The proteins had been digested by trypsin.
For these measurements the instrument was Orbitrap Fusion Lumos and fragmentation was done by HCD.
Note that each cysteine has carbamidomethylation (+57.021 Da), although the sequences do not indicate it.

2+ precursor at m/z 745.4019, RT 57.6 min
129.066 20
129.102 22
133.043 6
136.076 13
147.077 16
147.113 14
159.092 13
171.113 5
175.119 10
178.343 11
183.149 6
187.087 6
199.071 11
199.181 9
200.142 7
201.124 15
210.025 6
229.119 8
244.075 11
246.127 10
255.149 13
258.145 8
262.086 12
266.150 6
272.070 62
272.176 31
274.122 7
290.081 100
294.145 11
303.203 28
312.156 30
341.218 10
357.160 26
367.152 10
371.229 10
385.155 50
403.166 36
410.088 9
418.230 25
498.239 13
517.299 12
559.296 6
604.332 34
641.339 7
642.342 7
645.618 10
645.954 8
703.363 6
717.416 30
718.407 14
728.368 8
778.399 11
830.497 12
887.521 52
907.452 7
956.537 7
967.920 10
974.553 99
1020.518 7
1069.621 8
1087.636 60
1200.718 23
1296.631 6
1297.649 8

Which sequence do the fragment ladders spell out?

Precursor (2+) at m/z 745.4019: neutral mass 1488.789 Da.

Series: y; read from: C-terminus; start: water plus a proton (19.018):
y1 147.113: +128.095 = K
y(n) 303.203: +156.090 = possibly R, or G + V
y(n) 418.230: +115.027 = D
y(n) 517.299: +99.069 = V
y(n) 604.332: +87.033 = S
y(n) 717.416: +113.084 = L/I
y(n) 830.497: +113.081 = L/I
y(n) 887.521: +57.024 = G
y(n) 974.553: +87.032 = S
y(n) 1087.636: +113.083 = L/I
y(n) 1200.718: +113.082 = L/I
End of the y ladder to MH+: 289.08 = possibly C(+57.02) + E

b series read N-terminus first; origin at a proton (1.007):
b2 290.081: +289.074 = possibly C(+57.02) + E
b3 403.166: +113.085 = L/I

These singly charged ions give only part of the sequence: [gap 289.074]LLSGLLSVD[gap 156.090]K. Mass does not tell L from I, so L stands for either.

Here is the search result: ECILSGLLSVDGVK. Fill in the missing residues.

289.074: EC[Carbamidomethyl], 289.073 by calculation
156.090: GV, 156.090 by calculation
The whole peptide comes to 1488.786 Da, against 1488.789 measured.

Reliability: 0.99
Matched peaks:
- 147.113: y1
- 303.203: y3
- 418.230: y4
- 517.299: y5
- 604.332: y6
- 717.416: y7
- 830.497: y8
- 887.521: y9
- 974.553: y10
- 1087.636: y11
- 1200.718: y12
- 290.081: b2
- 403.166: b3
- 129.102: y1-H2O
- 956.537: y10-H2O
- 1069.621: y11-H2O
- 272.070: b2-H2O
- 385.155: b3-H2O
- 498.239: b4-H2O
- 262.086: a2
- 171.113: internal GL
- 201.124: internal LS
- 246.127: internal CI-CO
- 258.145: internal LSG
- 274.122: internal CI
- 371.229: internal ILSG
- 133.043: C(cam) immonium